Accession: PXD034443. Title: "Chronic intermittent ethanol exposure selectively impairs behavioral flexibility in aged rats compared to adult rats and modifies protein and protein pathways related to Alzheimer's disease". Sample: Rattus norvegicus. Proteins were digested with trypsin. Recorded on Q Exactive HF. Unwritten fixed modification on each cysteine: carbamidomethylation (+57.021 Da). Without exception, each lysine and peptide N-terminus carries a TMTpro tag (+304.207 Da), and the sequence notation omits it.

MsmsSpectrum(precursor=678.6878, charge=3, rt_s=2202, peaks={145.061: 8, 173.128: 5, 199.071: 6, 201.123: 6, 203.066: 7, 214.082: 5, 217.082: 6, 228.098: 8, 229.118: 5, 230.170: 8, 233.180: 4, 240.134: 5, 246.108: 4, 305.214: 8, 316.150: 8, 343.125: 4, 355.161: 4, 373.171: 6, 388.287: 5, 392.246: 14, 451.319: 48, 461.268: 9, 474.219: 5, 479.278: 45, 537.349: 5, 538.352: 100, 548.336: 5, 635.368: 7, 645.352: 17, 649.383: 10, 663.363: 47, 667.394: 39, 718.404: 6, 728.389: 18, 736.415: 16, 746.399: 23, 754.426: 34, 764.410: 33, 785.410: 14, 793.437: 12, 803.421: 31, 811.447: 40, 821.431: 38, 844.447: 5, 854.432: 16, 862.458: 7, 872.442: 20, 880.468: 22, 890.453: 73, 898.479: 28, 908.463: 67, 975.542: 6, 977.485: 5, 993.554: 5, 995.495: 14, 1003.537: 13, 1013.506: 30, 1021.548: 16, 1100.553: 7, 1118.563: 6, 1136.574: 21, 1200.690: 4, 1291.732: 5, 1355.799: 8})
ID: SSPSTGSLDSGSESK
Confidence in the match: 0.99
Other contenders: none
Modifications: only the fixed ones
Formula: C71[13C]14H142N18[15N]4O34
Precursor error: +0.3 ppm
Protein match: Arf-GAP with coiled-coil, ANK repeat and PH domain-containing protein 2 (Acap2, Q5FVC7)
Observed mass: 2033.042 Da
Stretches of unproven order: P3-S4
Explained peaks: internal GS 145.061; internal SL-CO 173.128; internal SE-H2O 199.071; internal SL 201.123; internal DS 203.066; internal SE 217.082; internal STG-H2O 228.098; internal LD 229.118; internal STG 246.108; intact tag 305.214; internal SLD 316.150; internal SPST 373.171; b1 392.246; y1 451.319; b2-H2O 461.268; b2 479.278; y2 538.352; a3 548.336; a4 635.368; b4-H2O 645.352; y3-H2O 649.383; b4 663.363; y3 667.394; y4-H2O 736.415; b5-H2O 746.399; y4 754.426; b5 764.410; y5-H2O 793.437; b6-H2O 803.421; y5 811.447; b6 821.431; y6-H2O 880.468; b7-H2O 890.453; y6 898.479; b7 908.463; a8 993.554; y7-H2O 995.495; b8-H2O 1003.537; y7 1013.506; b8 1021.548; b9-H2O 1118.563; b9 1136.574